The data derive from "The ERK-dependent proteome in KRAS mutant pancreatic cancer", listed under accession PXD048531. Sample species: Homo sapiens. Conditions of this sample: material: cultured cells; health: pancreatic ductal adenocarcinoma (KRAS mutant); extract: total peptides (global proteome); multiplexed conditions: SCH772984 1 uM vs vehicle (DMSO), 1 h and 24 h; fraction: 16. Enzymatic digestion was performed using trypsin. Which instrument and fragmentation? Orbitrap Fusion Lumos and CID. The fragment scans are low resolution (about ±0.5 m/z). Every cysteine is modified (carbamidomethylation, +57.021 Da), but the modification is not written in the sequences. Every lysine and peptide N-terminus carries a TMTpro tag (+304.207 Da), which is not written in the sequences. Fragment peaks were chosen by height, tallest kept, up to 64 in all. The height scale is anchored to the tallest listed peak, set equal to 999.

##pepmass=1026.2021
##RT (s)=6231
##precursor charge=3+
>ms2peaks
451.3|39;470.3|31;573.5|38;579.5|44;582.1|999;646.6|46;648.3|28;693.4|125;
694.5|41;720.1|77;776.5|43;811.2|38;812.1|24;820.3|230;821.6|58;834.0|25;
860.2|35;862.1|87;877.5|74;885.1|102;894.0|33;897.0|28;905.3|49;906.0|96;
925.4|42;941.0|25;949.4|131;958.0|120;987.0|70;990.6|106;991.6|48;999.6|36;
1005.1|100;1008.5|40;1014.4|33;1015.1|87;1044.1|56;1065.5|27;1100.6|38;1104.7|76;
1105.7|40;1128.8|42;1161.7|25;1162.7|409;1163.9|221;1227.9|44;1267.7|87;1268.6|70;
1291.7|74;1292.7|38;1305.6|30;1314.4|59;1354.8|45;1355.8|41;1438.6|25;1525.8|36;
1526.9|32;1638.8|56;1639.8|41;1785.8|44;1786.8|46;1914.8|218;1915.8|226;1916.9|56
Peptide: LGSSDILNYSGNLM(+15.99)EPPFQNQK
Estimated probability: 0.99
Modified residues: oxidation on M14 | Formula: C123[13C]14H216N30[15N]4O43S | Share of listed intensity explained: 77% | Bond coverage: 14 of 21 | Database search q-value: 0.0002 | Protein: Thioredoxin domain-containing protein 9 (TXNDC9, O14530) | Stretches of unproven order: L1-I6, G11-N12, P17-F18
Ion assignments: 451.3 [y(1)] | 579.5 [y(2)] | 693.4 [y(3)] | 821.6 [y(4)] | 1065.5 [y(6)] | 1162.7 [y(7)] | 582.1 [y(7)^2+] | 1291.7 [y(8)] | 1438.6 [y(9)] | 776.5 [y(10)^2+] | 862.1 [y(12)^2+] | 987.0 [y(14)^2+] | 1044.1 [y(15)^2+] | 1100.6 [y(16)^2+] | 877.5 [b(6)] | 990.6 [b(7)] | 1104.7 [b(8)] | 1267.7 [b(9)] | 1354.8 [b(10)] | 1525.8 [b(12)] | 1638.8 [b(13)] | 820.3 [b(13)^2+] | 1785.8 [b(14)] | 1914.8 [b(15)] | 958.0 [b(15)^2+] | 1128.8 [b(18)^2+] | 949.4 [b(15)-H2O^2+ or b(15)-NH3^2+] | 694.5 [y(3) isotope] | 991.6 [b(7) isotope] | 1105.7 [b(8) isotope] | 1163.9 [y(7) isotope] | 1268.6 [b(9) isotope] | 1355.8 [b(10) isotope] | 1526.9 [b(12) isotope] | 1639.8 [b(13) isotope] | 1786.8 [b(14) isotope] | 1915.8 [b(15) isotope]